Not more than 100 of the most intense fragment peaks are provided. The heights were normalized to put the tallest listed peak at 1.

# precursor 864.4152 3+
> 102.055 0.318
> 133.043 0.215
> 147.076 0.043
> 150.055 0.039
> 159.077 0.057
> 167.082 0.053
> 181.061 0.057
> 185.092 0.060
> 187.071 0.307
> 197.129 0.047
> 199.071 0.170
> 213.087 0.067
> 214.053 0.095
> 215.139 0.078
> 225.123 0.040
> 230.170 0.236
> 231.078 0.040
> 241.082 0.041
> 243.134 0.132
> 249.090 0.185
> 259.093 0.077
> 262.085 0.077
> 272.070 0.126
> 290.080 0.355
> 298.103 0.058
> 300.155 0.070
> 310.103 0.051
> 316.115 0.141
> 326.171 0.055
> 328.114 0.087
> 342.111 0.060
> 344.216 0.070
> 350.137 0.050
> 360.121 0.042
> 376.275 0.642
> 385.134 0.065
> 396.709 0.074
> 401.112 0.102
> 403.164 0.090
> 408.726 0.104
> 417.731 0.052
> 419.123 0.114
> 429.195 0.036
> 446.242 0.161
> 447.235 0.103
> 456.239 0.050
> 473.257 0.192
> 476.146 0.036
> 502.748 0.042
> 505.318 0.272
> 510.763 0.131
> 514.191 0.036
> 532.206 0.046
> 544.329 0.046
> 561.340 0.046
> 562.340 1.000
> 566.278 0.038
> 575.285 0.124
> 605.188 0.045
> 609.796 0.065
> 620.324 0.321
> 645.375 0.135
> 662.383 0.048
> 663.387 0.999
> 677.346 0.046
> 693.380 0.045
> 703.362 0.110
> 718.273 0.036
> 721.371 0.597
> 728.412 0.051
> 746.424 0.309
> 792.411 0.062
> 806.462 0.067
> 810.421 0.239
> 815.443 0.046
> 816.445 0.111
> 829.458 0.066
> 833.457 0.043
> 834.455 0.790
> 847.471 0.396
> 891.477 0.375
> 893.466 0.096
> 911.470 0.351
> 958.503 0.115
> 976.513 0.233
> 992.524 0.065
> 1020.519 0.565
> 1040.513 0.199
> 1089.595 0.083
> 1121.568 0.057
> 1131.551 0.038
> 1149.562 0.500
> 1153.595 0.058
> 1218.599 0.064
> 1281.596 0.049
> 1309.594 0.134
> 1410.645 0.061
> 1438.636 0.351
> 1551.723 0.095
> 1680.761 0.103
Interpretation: (tmt)-NEFTLGEEC(cam)ELETM(ox)TGEK(tmt)
Match confidence: 0.99
PTMs: a TMT 6/10/11-plex tag on the N-terminus, carbamidomethylation on C9, oxidation on M14 and a TMT 6/10/11-plex tag on K18; Formula: C103[13C]8H177N23[15N]2O41S2; Share of listed intensity explained: 85%; Bonds covered: 17 of 17; Protein match: Fatty acid-binding protein, liver (Fabp1, P12710); Taxon: Mus musculus; Measured neutral mass: 2590.224 Da; Order taken from the database: none
Ion assignments:
- Imm-E, 102.055
- Imm-C(cam), 133.043
- TG internal, 159.077
- GE internal, 187.071
- TL-H2O internal, 197.129
- TL internal, 215.139
- EL-H2O internal, 225.123
- intact tag, 230.170
- TM(ox)-H2O internal, 231.078
- EE-H2O internal, 241.082
- EL internal, 243.134
- TM(ox) internal, 249.090
- EE internal, 259.093
- EC(cam)-CO internal, 262.085
- EC(cam)-H2O internal, 272.070
- EC(cam) internal, 290.080
- GEE-H2O internal, 298.103
- LGE internal, 300.155
- GEE internal, 316.115
- b1, 344.216
- TM(ox)T internal, 350.137
- y1, 376.275
- y5-H2O^2+, 396.709
- EEC(cam)-H2O internal, 401.112
- C(cam)EL internal, 403.164
- EEC(cam) internal, 419.123
- LGEE internal, 429.195
- y6-H2O^2+, 447.235
- y6^2+, 456.239
- b2, 473.257
- GEEC(cam) internal, 476.146
- y2, 505.318
- EC(cam)EL internal, 532.206
- y3-H2O, 544.329
- y3, 562.340
- b3, 620.324
- y4-H2O, 645.375
- y4, 663.387
- a4, 693.380
- b4-H2O, 703.362
- b4, 721.371
- y5-CH4SO, 746.424
- y5-H2O, 792.411
- a5, 806.462
- y5, 810.421
- b5-H2O, 816.445
- b5, 834.455
- y6-CH4SO, 847.471
- b6, 891.477
- y6-H2O, 893.466
- y6, 911.470
- y7-CH4SO, 976.513
- a7, 992.524
- b7, 1020.519
- y7, 1040.513
- y8-CH4SO, 1089.595
- a8, 1121.568
- b8-H2O, 1131.551
- b8, 1149.562
- y8, 1153.595
- a9, 1281.596
- b9, 1309.594
- a10, 1410.645
- b10, 1438.636
- b11, 1551.723
- b12, 1680.761

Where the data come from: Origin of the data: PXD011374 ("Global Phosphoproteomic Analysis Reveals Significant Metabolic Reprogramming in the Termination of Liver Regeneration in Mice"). Sample species: Mus musculus. Conditions of this sample: material: liver; extract: phosphopeptides (IMAC enrichment). Protein cleavage by trypsin. Tandem mass spectra were obtained on Q Exactive Plus by means of HCD fragmentation.